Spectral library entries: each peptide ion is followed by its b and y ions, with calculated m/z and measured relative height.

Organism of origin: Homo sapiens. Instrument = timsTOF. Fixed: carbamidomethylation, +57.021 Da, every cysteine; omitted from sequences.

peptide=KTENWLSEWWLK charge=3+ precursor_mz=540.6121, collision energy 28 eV
BEGIN PEAKS
446.2762 <423> y3
473.2354 <271> b4
631.3218 <456> y9++
632.3555 <652> y4
659.3148 <739> b5
761.3981 <782> y5
772.3988 <999> b6
848.4301 <304> y6
859.4308 <879> b7
END PEAKS

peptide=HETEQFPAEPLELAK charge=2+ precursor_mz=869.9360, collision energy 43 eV
BEGIN PEAKS
218.1499 <428> y2
267.1088 <555> b2
331.2340 <729> y3
460.2766 <174> y4
497.1991 <840> b4
573.3607 <721> y5
625.2576 <690> b5
670.4134 <999> y6
772.3260 <579> b6
799.4560 <71> y7
869.3788 <785> b7
967.5459 <769> y9
1069.4585 <404> b9
1114.6143 <500> y10
1166.5112 <531> b10
1242.6729 <174> y11
1279.5953 <507> b11
1371.7155 <293> y12
1472.7632 <516> y13
END PEAKS

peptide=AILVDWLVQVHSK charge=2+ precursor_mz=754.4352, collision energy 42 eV
BEGIN PEAKS
371.2037 <669> y3
470.2722 <999> y4
697.3992 <173> y6
698.3872 <637> b6
810.4832 <456> y7
811.4713 <433> b7
996.5625 <165> y8
1111.5895 <684> y9
1210.6578 <322> y10
END PEAKS

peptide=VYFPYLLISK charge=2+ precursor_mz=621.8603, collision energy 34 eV
BEGIN PEAKS
263.1390 <357> b2
347.2289 <318> y3
460.3130 <290> y4
573.3970 <391> y5
736.4603 <296> y6
833.5131 <999> y7
980.5815 <675> y8
1143.6449 <117> y9
END PEAKS

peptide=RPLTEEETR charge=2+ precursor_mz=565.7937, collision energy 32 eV
BEGIN PEAKS
276.1666 <631> y2
405.2092 <807> y3
534.2518 <471> y4
597.3355 <408> b5
663.2944 <144> y5
726.3781 <999> b6
764.3421 <671> y6
855.4207 <384> b7
877.4261 <416> y7
956.4683 <384> b8
974.4789 <559> y8
END PEAKS

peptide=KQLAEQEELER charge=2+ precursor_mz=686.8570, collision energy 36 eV
BEGIN PEAKS
370.2449 <999> b3
675.3308 <939> y5
803.3893 <535> y6
932.4319 <424> y7
1003.4691 <202> y8
1116.5531 <424> y9
1244.6117 <363> y10
END PEAKS

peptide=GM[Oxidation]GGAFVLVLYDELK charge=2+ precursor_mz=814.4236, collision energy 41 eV
BEGIN PEAKS
262.0856 <567> b3
389.2395 <376> y3
390.1442 <281> b5
504.2664 <370> y4
537.2126 <701> b6
636.2810 <651> b7
667.3297 <196> y5
749.3651 <196> b8
780.4138 <999> y6
848.4335 <298> b9
879.4822 <410> y7
961.5176 <410> b10
992.5663 <539> y8
1091.6346 <213> y9
1238.7031 <129> y10
END PEAKS

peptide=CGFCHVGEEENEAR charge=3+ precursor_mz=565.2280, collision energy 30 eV
BEGIN PEAKS
246.1561 <480> y2
365.1278 <345> b3
375.1987 <301> y3
438.6883 <266> y7++
474.1786 <377> b8++
489.2416 <999> y4
516.7333 <626> y9++
525.1584 <297> b4
538.6998 <222> b9++
585.2627 <297> y10++
603.2211 <238> b10++
618.2842 <757> y5
662.2173 <206> b5
665.2780 <341> y11++
724.7639 <396> b12++
738.8123 <420> y12++
747.3268 <309> y6
761.2858 <412> b6
767.3230 <250> y13++
876.3694 <226> y7
933.3908 <936> y8
1032.4592 <290> y9
END PEAKS

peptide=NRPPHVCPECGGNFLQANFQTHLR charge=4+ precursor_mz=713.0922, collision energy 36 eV
BEGIN PEAKS
271.1513 <588> b2
301.6615 <999> b5++
351.1957 <319> b6++
425.2619 <425> y3
431.2111 <708> b7++
465.2568 <347> b4
493.7620 <376> y8++
526.3096 <553> y4
544.2587 <737> b9++
602.3157 <978> b5
624.2740 <489> b10++
654.3682 <205> y5
681.2955 <638> b12++
701.3842 <390> b6
738.3170 <666> b13++
801.4366 <262> y6
811.8512 <559> b14++
861.4148 <758> b7
868.3932 <283> b15++
915.4796 <390> y7
967.9410 <553> b17++
986.5167 <510> y8
994.9734 <963> y17++
1087.5101 <645> b9
1114.5752 <64> y9
1162.5260 <716> b20++
1227.6593 <305> y10
END PEAKS